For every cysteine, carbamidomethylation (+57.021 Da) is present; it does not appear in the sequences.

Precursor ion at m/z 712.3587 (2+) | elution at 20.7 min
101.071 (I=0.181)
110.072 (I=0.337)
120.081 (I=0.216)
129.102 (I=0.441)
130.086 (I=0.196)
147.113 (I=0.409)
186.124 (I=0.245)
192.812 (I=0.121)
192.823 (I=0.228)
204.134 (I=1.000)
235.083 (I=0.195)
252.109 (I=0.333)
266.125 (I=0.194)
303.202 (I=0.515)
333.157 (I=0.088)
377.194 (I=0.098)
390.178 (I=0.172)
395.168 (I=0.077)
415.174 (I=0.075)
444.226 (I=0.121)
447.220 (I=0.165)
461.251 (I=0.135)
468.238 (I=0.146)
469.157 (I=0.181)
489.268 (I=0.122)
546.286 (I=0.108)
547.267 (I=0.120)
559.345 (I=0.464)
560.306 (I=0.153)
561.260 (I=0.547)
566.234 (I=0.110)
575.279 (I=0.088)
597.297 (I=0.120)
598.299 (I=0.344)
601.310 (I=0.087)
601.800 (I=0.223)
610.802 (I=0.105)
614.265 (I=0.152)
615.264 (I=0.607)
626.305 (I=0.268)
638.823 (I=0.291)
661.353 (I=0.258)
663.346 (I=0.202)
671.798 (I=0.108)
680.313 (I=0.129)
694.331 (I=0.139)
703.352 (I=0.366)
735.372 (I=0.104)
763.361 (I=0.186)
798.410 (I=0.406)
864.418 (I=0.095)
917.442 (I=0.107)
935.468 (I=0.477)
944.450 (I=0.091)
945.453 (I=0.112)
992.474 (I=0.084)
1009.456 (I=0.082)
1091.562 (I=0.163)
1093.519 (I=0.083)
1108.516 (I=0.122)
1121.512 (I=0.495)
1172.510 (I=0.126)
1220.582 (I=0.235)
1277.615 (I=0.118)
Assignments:
y2 204.134
b11(2+) 561.260
y3 303.202
b11 1121.512
y9 935.468
y1-H2O 129.102
y1 147.113
y8 798.410
precursor-H2O(2+) 703.352
Imm-H 110.072
y13(2+) 638.823
b6 626.305
y7 661.353
y2-H2O 186.124
b12 1220.582
Imm-F 120.081
y1-NH3 130.086
b7 763.361
Imm-Q 101.071
b4 390.178
y11 1091.562
y6 560.306
y9(2+) 468.238
y5 489.268
b13 1277.615
y11(2+) 546.286
b9-H2O 917.442
b12(2+) 610.802
a7 735.372
b8 864.418
b3 333.157
y12-H2O(2+) 601.310
b10 992.474
a11 1093.519
Possible identities:
#1 FGQGVHHTAGQ[+0.9840]VGK (high)
Modifications: deamidation on Q11
Elemental formula: C62H94N20O19
Observed mass: 1422.703 Da
Stretches of unproven order: G2-Q3

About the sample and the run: The sample material stems from Homo sapiens. Sample details: material: saliva; clinical group: healthy; fraction: 5. Digested with trypsin. How were the ions fragmented? By HCD.